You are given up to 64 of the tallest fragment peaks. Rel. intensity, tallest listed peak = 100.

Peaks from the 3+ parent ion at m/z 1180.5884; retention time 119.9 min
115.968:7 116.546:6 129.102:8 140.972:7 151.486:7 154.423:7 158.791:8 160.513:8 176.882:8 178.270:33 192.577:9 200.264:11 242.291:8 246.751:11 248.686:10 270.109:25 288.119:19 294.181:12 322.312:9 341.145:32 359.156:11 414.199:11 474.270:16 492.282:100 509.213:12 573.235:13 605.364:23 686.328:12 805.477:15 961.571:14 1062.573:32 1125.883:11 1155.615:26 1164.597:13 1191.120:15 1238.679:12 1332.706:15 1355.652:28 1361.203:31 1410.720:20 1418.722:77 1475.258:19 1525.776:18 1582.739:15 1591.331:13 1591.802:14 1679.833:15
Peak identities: nothing assigned
Peptide call: unknown

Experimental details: Species: Homo sapiens. Experimental condition: material: recombinant DNMT3A1 (1-427) in complex with H3Kc36me2 nucleosomes; treatment: EDC/sulfo-NHS cross-linking; extract: gel bands above DNMT3A1 1-427, tryptic digest. Enzymatic digestion was performed using trypsin. The mass spectrometer used for acquisition was Orbitrap Fusion Lumos.